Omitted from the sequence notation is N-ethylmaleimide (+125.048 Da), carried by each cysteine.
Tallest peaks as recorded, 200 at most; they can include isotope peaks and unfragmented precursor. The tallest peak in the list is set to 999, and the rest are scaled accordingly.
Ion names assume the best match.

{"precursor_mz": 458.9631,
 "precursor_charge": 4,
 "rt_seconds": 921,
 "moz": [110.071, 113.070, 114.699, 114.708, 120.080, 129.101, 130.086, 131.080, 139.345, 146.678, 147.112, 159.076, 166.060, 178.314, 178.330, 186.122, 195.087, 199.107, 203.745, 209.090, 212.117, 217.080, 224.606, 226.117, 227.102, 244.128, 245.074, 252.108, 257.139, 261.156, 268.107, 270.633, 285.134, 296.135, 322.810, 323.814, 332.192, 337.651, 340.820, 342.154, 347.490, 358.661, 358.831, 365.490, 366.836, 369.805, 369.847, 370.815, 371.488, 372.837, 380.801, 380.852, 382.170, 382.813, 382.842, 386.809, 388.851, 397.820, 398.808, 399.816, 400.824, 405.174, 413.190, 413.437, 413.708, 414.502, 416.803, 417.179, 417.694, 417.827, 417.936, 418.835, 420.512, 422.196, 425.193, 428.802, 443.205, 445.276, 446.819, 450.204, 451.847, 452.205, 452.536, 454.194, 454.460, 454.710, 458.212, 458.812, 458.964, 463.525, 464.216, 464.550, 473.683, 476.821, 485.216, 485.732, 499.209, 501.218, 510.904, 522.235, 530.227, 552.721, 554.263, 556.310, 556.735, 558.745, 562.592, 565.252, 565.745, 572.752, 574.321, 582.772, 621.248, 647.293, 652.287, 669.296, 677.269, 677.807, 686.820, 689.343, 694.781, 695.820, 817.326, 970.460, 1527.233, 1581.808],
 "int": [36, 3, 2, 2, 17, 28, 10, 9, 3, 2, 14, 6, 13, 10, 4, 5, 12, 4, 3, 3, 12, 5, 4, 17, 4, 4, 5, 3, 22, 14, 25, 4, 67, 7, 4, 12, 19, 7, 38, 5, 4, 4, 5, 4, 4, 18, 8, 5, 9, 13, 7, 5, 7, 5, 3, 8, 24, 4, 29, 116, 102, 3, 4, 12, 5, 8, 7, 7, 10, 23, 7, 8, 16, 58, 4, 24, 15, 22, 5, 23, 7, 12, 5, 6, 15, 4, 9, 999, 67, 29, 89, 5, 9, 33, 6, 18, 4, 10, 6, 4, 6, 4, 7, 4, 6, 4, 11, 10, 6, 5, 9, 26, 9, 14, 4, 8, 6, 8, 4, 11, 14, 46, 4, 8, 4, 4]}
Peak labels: 147.11 = y1 +K | 261.16 = y2 +N | 131.08 = y2^2 | 332.19 = y3 +A | 445.28 = y4 +L | 574.32 = y5 +E | 689.34 = y6 +D | 413.71 = y7^2 +H | 970.46 = y9 +GS | 485.73 = y9^2 | 554.26 = y10^2 +H | 369.85 = y10^3 | 582.77 = y11^2 +G | 388.85 = y11^3 | 647.29 = y12^2 +E | 695.82 = y13^2 +P | 464.22 = y13^3 | 562.59 = y16^3 +HGT | 422.20 = y16^4 | 285.13 = b2 +FH | 342.15 = b3 +G | 443.21 = b4 +T | 270.63 = b5^2 +P | 669.30 = b6 +E | 572.75 = b11^2 | 382.17 = b11^3 | 420.51 = b12^3 +D | 694.78 = b13^2 +E | 463.53 = b13^3 | 501.22 = b14^3 +L | 129.10 = y1-H2O | 130.09 = y1-NH3 | 244.13 = y2-NH3 | 556.31 = y5-H2O | 686.82 = y13-H2O^2 | 425.19 = b4-H2O | 621.25 = b12-H2O^2 | 257.14 = a2 | 454.46 = parent-H2O^4 | 454.71 = parent-NH3^4 | 458.96 = parent^4 | 159.08 = internal GT | 195.09 = internal HG | 199.11 = internal TP | 209.09 = internal PE-H2O | 217.08 = internal DE-CO | 227.10 = internal PE | 245.07 = internal DE | 252.11 = internal GHG | 296.14 = internal HGT | 110.07 = imm H | 120.08 = imm F | 464.55 = y13^3+i
Call: FHGTPEGHGSHDELANK
Chance of being right: 0.99
PTMs: none
Monoisotopic mass: 1831.8238 Da
Cleavages seen: 15 of 16
Observed mass: 1831.823 Da
Peptide ends: one end was not made by the enzyme

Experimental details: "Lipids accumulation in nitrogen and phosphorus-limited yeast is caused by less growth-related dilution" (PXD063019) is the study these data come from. Organisms in this study: Yarrowia lipolytica and Rhodotorula toruloides. Digestion of the proteins employed trypsin. These are HCD spectra.